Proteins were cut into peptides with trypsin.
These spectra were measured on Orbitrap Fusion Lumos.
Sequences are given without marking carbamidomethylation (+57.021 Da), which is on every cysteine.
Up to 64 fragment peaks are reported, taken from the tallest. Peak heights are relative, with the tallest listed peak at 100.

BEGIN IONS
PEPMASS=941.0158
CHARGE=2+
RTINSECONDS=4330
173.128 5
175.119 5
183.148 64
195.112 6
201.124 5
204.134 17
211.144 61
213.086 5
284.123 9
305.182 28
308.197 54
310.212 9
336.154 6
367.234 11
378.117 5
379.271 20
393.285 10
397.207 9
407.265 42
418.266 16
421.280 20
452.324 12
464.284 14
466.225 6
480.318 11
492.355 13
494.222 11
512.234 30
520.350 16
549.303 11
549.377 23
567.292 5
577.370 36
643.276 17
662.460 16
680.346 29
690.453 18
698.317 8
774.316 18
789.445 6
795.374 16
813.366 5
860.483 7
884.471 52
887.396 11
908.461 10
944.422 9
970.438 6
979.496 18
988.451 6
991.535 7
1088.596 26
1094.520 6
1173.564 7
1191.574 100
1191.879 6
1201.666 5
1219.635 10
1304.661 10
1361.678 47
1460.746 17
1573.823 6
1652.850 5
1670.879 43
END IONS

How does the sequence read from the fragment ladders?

Converting the precursor at m/z 941.0158 (2+) to neutral mass gives 1880.017 Da.

Reading the y ions from the C-terminus, with water plus a proton (19.018) as the start:
y2 204.134: +185.116 = perhaps G + K (order unknown)
y3 305.182: +101.048 = T
y4 418.266: +113.084 = L/I
y5 549.303: +131.037 = M
y6 680.346: +131.043 = M
y7 795.374: +115.028 = D
y8 908.461: +113.087 = L/I
y9 979.496: +71.035 = A
y10 1094.520: +115.024 = D
y11 1191.574: +97.054 = P
y12 1304.661: +113.087 = L/I
y13 1361.678: +57.017 = G
y14 1460.746: +99.068 = V
y15 1573.823: +113.077 = L/I
y16 1670.879: +97.056 = P
From the last y ion to the intact peptide (MH+): 210.15 = perhaps L/I + P (order unknown)

b ions in order from the N-terminus, measured from a proton (1.007):
b2 211.144: +210.137 = perhaps L/I + P (order unknown)
b3 308.197: +97.053 = P
b4 421.280: +113.083 = L/I
b5 520.350: +99.070 = V
b6 577.370: +57.020 = G
b7 690.453: +113.083 = L/I

Reading, N- to C-terminus: [210.137]PLVGLPDALDMMLT[185.116] (unresolved stretches are given as masses). Read L as L or I.

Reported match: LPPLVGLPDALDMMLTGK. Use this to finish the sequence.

LP weighs 210.137, for the gap of 210.137.
GK weighs 185.116, for the gap of 185.116.
Calculated mass 1880.015 Da; observed 1880.017 Da.

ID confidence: very high, 99%
Interpreted peaks: a2 at 183.148, internal PP at 195.112, y2 at 204.134, b2 at 211.144, internal PD at 213.086, internal PDA at 284.123, y3 at 305.182, b3 at 308.197, internal PLV at 310.212, internal PLVG at 367.234, internal DMM at 378.117, a4 at 393.285, internal LPDA at 397.207, internal PPLV at 407.265, y4 at 418.266, b4 at 421.280, internal PPLVG at 464.284, internal PLVGL at 480.318, a5 at 492.355, internal PDALD at 512.234, b5 at 520.350, y5 at 549.303, a6 at 549.377, b6 at 577.370, internal PDALDM at 643.276, a7 at 662.460, y6 at 680.346, b7 at 690.453, y7 at 795.374, y17++ at 884.471, y8 at 908.461, y9 at 979.496, y10 at 1094.520, y11-H2O at 1173.564, y11 at 1191.574, y12 at 1304.661, y13 at 1361.678, y14 at 1460.746, y15 at 1573.823, y16 at 1670.879